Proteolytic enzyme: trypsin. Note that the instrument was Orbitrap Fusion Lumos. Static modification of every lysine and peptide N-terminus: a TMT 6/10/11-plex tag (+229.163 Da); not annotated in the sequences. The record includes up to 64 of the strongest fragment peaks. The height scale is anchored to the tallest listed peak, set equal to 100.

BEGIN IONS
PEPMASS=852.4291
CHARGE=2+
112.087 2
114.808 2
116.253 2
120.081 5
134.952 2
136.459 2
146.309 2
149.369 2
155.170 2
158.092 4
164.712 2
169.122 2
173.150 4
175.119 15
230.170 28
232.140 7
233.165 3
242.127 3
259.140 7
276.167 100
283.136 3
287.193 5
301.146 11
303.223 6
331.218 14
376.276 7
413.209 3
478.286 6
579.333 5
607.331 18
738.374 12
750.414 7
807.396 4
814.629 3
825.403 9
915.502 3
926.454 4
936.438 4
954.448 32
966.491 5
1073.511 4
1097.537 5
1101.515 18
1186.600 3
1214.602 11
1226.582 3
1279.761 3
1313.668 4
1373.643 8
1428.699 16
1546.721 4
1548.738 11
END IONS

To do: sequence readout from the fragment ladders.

Neutral precursor mass: 1702.844 Da, from m/z 852.4291 at charge 2+.

The y series is read from the C-terminus and starts from water plus a proton (19.018):
y1 175.119: +156.101 = R
y2 276.167: +101.048 = T
y? 750.414: +474.247 = a gap, not read here
y? 966.491: +216.077 = a gap (could be C + L/I, or D + T, or E + S, in either order)
y? 1097.537: +131.046 = M
y? 1226.582: +129.045 = E
y? 1373.643: +147.061 = F
What is left from the last y ion to MH+: 330.21 = T with the terminal +229.16

b series read N-terminus first; origin at a proton (1.007):
b1 331.218: +330.211 = T with the terminal +229.16
b2 478.286: +147.068 = F
b3 607.331: +129.045 = E
b4 738.374: +131.043 = M
b5 825.403: +87.029 = S
b6 954.448: +129.045 = E
b7 1101.515: +147.067 = F
b8 1214.602: +113.087 = L/I
b9 1313.668: +99.066 = V
b10 1428.699: +115.031 = D
Interval from the last b ion to the full peptide (MH+ less H2O): 257.14 = a gap (could be R + T, in either order)

TFEMSEFIVDTR is the matched peptide, and its calculated mass is 1702.844 Da. Telling L from I takes more than these masses.

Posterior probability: 99%
Assigned peaks: 112.09 = Imm-R-17, 120.08 = Imm-F, 158.09 = y1-17, 175.12 = y1, 230.17 = tag ion, 259.14 = y2-17, 276.17 = y2, 303.22 = a1, 331.22 = b1, 478.29 = b2, 579.33 = a3, 607.33 = b3, 738.37 = b4, 750.41 = y6, 807.40 = b5-18, 825.40 = b5, 926.45 = a6, 936.44 = b6-18, 954.45 = b6, 966.49 = y8, 1097.54 = y9, 1101.52 = b7, 1186.60 = a8, 1214.60 = b8, 1226.58 = y10, 1313.67 = b9, 1373.64 = y11, 1428.70 = b10